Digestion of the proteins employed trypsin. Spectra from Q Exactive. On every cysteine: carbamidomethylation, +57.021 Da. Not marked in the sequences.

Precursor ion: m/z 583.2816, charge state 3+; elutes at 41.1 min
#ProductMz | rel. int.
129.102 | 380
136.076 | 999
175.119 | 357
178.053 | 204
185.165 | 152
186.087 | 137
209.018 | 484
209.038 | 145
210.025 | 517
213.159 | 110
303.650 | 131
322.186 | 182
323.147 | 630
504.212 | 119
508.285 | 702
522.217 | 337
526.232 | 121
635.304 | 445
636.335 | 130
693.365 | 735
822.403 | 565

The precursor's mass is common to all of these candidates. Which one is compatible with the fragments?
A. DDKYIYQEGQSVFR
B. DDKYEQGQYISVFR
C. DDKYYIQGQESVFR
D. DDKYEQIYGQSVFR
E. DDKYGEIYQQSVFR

Option: A; peptide: DDKYIYQEGQSVFR. The matched b and y ions number 8 for A, 4 for B, 5 for C, 6 for D and 5 for E.

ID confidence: almost certain
Matched peaks:
- imm. Y, 136.076
- y1, 175.119
- internal GQ, 186.087
- y2, 322.186
- b4-H2O, 504.212
- y4, 508.285
- b4, 522.217
- b5, 635.304
- y5, 636.335
- y6, 693.365
- y7, 822.403